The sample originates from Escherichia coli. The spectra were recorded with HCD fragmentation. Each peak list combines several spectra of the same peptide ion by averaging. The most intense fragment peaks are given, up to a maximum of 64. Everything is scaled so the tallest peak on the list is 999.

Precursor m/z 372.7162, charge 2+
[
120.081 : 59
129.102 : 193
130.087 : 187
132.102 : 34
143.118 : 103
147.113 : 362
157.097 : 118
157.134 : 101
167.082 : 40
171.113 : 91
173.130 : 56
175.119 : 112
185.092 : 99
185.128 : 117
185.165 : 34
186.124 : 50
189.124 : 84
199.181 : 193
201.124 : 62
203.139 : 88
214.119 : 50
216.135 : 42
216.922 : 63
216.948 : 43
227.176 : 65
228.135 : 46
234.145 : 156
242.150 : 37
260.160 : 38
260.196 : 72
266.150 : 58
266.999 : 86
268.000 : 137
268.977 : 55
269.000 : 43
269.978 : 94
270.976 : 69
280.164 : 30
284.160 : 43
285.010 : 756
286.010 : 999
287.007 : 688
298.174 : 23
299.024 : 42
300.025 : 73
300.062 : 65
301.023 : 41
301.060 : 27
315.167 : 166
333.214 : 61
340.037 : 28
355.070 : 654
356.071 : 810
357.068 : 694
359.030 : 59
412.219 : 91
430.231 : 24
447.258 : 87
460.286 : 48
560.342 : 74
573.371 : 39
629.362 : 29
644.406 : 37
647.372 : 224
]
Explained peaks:
m/z 129.102: y1-H2O
m/z 130.087: y1-NH3
m/z 147.113: y1
m/z 157.097: a2
m/z 167.082: b2-H2O
m/z 185.092: b2
m/z 216.135: y2-H2O
m/z 234.145: y2
m/z 280.164: b3-H2O
m/z 298.174: b3
m/z 333.214: y3
m/z 412.219: b4
m/z 430.231: y4-NH3
m/z 447.258: y4
m/z 560.342: y5
m/z 629.362: y6-H2O
m/z 647.372: y6
First choice: PSINVSK - high, 99%
PTMs: none
Calculated monoisotopic mass: 743.4178 Da
Matched intensity: 20%